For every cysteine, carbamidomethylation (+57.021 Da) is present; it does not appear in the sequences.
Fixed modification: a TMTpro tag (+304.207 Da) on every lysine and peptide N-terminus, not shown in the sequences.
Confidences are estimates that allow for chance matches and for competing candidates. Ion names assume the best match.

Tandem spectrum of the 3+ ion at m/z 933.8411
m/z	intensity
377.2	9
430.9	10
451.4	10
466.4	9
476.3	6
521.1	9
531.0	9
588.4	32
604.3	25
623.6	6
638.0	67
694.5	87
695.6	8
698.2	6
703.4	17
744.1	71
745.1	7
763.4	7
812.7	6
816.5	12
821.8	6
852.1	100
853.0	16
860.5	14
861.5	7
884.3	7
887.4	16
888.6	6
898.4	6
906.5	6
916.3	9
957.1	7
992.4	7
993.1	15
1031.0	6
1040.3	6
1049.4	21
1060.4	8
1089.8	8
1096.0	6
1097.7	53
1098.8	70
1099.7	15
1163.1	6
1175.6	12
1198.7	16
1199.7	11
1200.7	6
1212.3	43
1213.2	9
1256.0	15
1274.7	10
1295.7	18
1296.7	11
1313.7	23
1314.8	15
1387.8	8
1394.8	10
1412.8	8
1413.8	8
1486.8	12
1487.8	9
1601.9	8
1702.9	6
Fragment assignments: y3 377.2, b6++ 430.9, b7++ 466.4, y4 476.3, b8++ 531.0, b9++ 588.4, y5 604.3, b10++ 638.0, b11++ 694.5, y6 703.4, b12++ 744.1, y14++ 763.4, y7 816.5, b14++ 852.1, b6 860.5, y8 887.4, b16++ 957.1, b18-H2O++ 1040.3, b18++ 1049.4, b19-H2O++ 1089.8, y10 1097.7, b19++ 1098.8, b9 1175.6, y11 1198.7, y11 isotope 1199.7, b21++ 1212.3, b22++ 1256.0, b10 1274.7, y12-H2O 1295.7, y12-H2O isotope 1296.7, y12 1313.7, y12 isotope 1314.8, b11 1387.8, y13-H2O 1394.8, y13 1412.8, y13 isotope 1413.8, b12 1486.8, b12 isotope 1487.8, b13 1601.9, b14 1702.9
Best hit: DGVANVAEDVLVDTPIALVQVSDR 0.99
Mods: only the fixed ones
Precursor mass error: +1.0 ppm
Bond coverage: 16 of 23
Measured neutral mass: 2798.501 Da

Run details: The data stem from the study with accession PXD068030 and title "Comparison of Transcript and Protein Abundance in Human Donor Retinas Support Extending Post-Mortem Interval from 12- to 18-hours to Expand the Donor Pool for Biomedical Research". Origin (species): Homo sapiens. The sample: material: retina (macular punch inferior to fovea); mixed in multiplex: post-mortem interval 12 h and 18 h, 7 donors; fraction: high pH fraction 22% acetonitrile. For digestion, trypsin was used. For these measurements the instrument was Orbitrap Eclipse and fragmentation was done by CID. Expect fragment mass errors of up to 0.5 m/z.